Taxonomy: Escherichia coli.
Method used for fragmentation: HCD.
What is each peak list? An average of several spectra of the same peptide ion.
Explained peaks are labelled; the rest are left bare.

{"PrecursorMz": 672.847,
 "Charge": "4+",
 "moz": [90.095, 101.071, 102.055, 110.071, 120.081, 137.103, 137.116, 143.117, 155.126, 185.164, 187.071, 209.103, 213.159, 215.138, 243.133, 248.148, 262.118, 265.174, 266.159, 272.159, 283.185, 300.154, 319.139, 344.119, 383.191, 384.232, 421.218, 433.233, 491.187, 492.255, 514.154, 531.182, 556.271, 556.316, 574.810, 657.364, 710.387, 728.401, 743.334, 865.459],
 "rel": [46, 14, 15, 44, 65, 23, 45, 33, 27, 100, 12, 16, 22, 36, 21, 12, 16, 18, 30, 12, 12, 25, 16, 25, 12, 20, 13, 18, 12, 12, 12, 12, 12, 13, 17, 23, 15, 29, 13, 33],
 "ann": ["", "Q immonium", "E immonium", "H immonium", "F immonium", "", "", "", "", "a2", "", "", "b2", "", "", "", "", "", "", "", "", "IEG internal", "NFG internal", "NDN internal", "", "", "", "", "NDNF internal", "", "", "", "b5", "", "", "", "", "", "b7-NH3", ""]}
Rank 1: VINDNFGIIEGLM(cam)TTVH(cam)ATTATQK (confidence 0.20); VINDNFGIIEGLM(cam)TTVHATTATQK(cam) (confidence 0.15); VINDNFGIIEGLMTTVH(cam)ATTATQK(cam) (confidence 0.10)
The peaks do not settle the modification site.